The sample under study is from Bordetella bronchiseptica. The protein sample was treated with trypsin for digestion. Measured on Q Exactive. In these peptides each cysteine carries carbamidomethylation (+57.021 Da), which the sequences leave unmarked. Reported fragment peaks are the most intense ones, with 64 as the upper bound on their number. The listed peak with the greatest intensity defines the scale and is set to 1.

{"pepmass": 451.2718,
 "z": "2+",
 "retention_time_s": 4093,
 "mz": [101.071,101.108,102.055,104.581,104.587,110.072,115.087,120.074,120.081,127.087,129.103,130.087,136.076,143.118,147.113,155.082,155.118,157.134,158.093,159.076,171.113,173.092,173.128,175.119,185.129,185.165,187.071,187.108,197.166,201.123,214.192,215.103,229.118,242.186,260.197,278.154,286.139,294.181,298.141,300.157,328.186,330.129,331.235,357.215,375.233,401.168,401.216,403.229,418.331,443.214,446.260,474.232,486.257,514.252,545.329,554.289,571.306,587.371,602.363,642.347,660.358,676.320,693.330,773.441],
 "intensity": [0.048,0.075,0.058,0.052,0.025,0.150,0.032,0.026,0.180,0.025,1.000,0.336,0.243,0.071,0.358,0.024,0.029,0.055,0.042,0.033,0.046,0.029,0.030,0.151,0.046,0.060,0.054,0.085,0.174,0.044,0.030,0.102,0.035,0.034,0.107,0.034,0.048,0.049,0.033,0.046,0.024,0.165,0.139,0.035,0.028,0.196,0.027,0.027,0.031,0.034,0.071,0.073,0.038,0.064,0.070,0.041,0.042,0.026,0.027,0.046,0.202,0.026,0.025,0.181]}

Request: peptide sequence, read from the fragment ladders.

Neutral precursor mass: 900.529 Da, from m/z 451.2718 at charge 2+.

y ions, from the C-terminus, starting at water plus a proton (19.018):
y1 147.113: +128.095 = K
y2 260.197: +113.084 = L/I
y3 331.235: +71.038 = A
y4 446.260: +115.025 = D
y5 545.329: +99.069 = V
y6 660.358: +115.029 = D
y7 773.441: +113.083 = L/I
Gap from the last y ion to MH+: 128.10 = K

b ions: N-terminus first, starting mass one proton (1.007):
b2 242.186: +241.179 = possibly K + L/I
b3 357.215: +115.029 = D
b5 571.306: +214.091 = possibly D + V
b6 642.347: +71.041 = A
Mass difference, last b ion to MH+ minus H2O: 241.18 = possibly K + L/I

The peptide KIDVDALK is the match, with a theoretical mass of 900.528 Da. Telling L from I takes more than these masses.

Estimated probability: 99%
Annotation:
mz,ion
101.108,a1
129.103,y1-H2O
130.087,y1-NH3
147.113,y1
214.192,a2
242.186,b2
260.197,y2
286.139,internal-VDA
300.157,internal-DAL
328.186,internal-IDV
330.129,internal-DVD
331.235,y3
357.215,b3
401.168,internal-DVDA
443.214,internal-IDVD
446.260,y4
545.329,y5
571.306,b5
642.347,b6
660.358,y6
773.441,y7